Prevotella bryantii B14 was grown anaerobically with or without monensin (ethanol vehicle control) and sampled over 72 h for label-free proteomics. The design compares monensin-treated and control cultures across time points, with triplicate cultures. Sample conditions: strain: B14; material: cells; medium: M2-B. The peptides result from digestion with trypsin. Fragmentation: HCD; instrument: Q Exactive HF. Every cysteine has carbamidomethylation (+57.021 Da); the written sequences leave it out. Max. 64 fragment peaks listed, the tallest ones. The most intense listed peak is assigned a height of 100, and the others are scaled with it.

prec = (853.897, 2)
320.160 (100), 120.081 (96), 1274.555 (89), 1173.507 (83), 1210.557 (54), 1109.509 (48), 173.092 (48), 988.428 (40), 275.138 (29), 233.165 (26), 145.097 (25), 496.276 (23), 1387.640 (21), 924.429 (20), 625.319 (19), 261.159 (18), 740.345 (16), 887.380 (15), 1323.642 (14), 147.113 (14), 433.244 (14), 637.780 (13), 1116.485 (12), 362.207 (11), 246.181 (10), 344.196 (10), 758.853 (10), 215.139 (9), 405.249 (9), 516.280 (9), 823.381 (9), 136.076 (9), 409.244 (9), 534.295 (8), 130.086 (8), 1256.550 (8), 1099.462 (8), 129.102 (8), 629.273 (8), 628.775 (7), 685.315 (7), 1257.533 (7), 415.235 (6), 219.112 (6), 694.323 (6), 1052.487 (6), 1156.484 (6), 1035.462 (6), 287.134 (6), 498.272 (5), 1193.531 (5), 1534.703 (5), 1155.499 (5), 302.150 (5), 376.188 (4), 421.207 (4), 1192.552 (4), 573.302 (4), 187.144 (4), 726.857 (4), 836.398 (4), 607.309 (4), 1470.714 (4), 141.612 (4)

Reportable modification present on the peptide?
Yes. Reportable: oxidation on M9.

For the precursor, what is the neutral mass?
Mass (neutral) 1705.779 Da, computed as (m/z − 1.00728) × 2.

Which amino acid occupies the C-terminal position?
Residue: lysine (K).

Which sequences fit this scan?
TAFLTGQTM(ox)DESYVK
Certainty: 0.99

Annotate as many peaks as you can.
{"147.113": "y1", "246.181": "y2", "409.244": "y3", "496.276": "y4", "625.319": "y5", "740.345": "y6", "887.380": "y7", "988.428": "y8", "1116.485": "y9", "1173.507": "y10", "1274.555": "y11", "637.780": "y11(2+)", "1387.640": "y12", "694.323": "y12(2+)", "1534.703": "y13", "173.092": "b2", "320.160": "b3", "433.244": "b4", "534.295": "b5", "129.102": "y1-H2O", "130.086": "y1-NH3", "607.309": "y5-H2O", "823.381": "y7-CH4SO", "924.429": "y8-CH4SO", "1052.487": "y9-CH4SO", "1099.462": "y9-NH3", "1109.509": "y10-CH4SO", "1155.499": "y10-H2O", "1156.484": "y10-NH3", "1210.557": "y11-CH4SO", "1256.550": "y11-H2O", "1257.533": "y11-NH3", "628.775": "y11-H2O(2+)", "629.273": "y11-NH3(2+)", "1323.642": "y12-CH4SO", "685.315": "y12-H2O(2+)", "1470.714": "y13-CH4SO", "758.853": "y13-H2O(2+)", "302.150": "b3-H2O", "415.235": "b4-H2O", "516.280": "b5-H2O", "573.302": "b6-H2O", "145.097": "a2", "405.249": "a4", "187.144": "int. LT-CO", "215.139": "int. LT", "219.112": "int. AF", "233.165": "int. FL-CO", "261.159": "int. FL", "287.134": "int. TGQ", "344.196": "int. FLT-H2O", "362.207": "int. FLT", "120.081": "immonium F", "136.076": "immonium Y"}

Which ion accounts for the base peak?
Peak m/z 320.160 -> b3: the first 3 residues (TAF), charge 1+.

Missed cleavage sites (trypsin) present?
No.